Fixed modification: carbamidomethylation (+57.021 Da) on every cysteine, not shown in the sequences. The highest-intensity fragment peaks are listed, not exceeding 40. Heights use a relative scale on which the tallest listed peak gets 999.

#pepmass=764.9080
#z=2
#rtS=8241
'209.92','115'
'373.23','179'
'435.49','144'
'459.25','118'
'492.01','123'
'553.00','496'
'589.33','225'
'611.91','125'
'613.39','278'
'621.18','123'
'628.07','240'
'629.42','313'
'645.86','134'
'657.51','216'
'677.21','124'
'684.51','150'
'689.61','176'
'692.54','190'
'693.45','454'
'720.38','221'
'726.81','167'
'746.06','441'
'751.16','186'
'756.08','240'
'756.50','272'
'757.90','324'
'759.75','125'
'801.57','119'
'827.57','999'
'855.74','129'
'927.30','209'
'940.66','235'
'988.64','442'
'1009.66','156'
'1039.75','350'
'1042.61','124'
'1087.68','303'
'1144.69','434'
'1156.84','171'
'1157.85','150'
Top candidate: AAELGFIGIHFPEK, high, 99%
Mods: none | Chemical formula: C73H109N17O19 | Monoisotopic mass: 1527.8086 Da | Error: -4.7 ppm | Intensity explained: 39% | Cleavages seen: 8 of 13 | Order not shown by the fragments: A1-E3, G8-I9, P12-K14
Identified fragments:
- 373.23: y3
- 589.33: b6
- 629.42: y11++
- 657.51: y5
- 684.51: b7-H2O
- 756.08: parent-H2O++
- 827.57: y7
- 940.66: y8
- 1009.66: b10
- 1087.68: y9
- 1144.69: y10
- 1156.84: b11
- 1157.85: b11 13C

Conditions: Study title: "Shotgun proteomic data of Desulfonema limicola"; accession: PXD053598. The sample is from Desulfonema limicola str. Jadebusen. The sample: strain: Jadebusen; material: cells; extract: whole-cell urea/thiourea lysate, tryptic in-solution digest (shotgun). Proteolytic enzyme: trypsin. Which instrument? Bruker Daltonics amaZon series. Low-resolution MS/MS; allow 0.5 m/z on fragment masses.